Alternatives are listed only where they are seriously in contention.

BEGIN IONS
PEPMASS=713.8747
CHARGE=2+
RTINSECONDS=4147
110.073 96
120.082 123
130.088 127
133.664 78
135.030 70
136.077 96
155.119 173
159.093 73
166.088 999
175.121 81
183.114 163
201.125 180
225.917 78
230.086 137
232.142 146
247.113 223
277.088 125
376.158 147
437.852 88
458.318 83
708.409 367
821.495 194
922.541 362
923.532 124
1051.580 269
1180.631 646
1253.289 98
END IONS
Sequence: VM(ox)EETLSYLLGR
Certainty: 0.99
Molecular formula: C62H103N15O21S
Monoisotopic mass: 1425.7174 Da
Mass error: +12.2 ppm
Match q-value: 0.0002
Organism: Homo sapiens
Neutral mass: 1425.735 Da
Fragment matches: 136.08 [Imm-Y]; 175.12 [y1]; 183.11 [b2-CH4SO]; 201.13 [internal LS]; 232.14 [y2]; 247.11 [b2]; 277.09 [internal M(ox)E]; 376.16 [b3]; 708.41 [y6]; 821.50 [y7]; 922.54 [y8]; 1051.58 [y9]; 1180.63 [y10]

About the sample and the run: Sampled organism(s): Homo sapiens. Experimental condition: material: epidermal skin (pooled from donors); extract: ProteaseMAX surfactant; time: 16 h trypsin digestion; digestion temperature: 37 °C. Protein cleavage by trypsin. Mass spectrometer used: Q Exactive.